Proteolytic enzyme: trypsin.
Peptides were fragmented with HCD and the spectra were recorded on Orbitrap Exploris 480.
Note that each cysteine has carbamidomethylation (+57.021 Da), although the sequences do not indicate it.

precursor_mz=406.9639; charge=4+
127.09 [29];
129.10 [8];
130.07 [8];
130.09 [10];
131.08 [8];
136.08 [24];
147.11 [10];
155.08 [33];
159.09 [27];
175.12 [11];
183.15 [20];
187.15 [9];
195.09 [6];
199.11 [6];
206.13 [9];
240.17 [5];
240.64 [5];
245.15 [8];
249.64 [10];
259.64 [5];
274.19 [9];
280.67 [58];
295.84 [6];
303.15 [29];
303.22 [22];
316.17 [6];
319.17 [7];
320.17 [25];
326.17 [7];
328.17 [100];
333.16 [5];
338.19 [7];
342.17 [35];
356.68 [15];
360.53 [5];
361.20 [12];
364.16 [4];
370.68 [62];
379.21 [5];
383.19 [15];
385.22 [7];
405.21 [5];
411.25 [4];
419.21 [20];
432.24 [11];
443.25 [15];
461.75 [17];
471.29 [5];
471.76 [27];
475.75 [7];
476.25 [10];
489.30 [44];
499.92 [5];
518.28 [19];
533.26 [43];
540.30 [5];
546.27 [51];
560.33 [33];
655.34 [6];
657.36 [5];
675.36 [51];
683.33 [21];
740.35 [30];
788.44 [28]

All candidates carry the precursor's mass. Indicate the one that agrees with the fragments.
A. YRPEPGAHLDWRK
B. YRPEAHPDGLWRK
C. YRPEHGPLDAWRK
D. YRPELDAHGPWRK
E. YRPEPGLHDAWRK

The answer is C.

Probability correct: 99%
Peak assignments:
| m/z | ion |
|---|---|
| 127.09 | GP-CO internal |
| 129.10 | y1-H2O |
| 130.09 | y1-NH3 |
| 136.08 | imm. Y |
| 147.11 | y1 |
| 155.08 | GP internal |
| 159.09 | imm. W |
| 195.09 | HG internal |
| 245.15 | y3++ |
| 280.67 | y4++ |
| 295.84 | y7+++ |
| 303.15 | b2-NH3 |
| 303.22 | y2 |
| 320.17 | b2 |
| 326.17 | PLD internal |
| 333.16 | b5-H2O++ |
| 338.19 | y5++ |
| 342.17 | b5++ |
| 360.53 | y9+++ |
| 364.16 | PEH internal |
| 370.68 | b6++ |
| 383.19 | GPLD internal |
| 419.21 | b7++ |
| 443.25 | y7++ |
| 471.29 | y3-H2O |
| 471.76 | y8++ |
| 475.75 | b8++ |
| 489.30 | y3 |
| 518.28 | a4 |
| 533.26 | b9++ |
| 540.30 | y9++ |
| 546.27 | b4 |
| 560.33 | y4 |
| 655.34 | a5 |
| 657.36 | y5-H2O |
| 675.36 | y5 |
| 683.33 | b5 |
| 740.35 | b6 |
| 788.44 | y6 |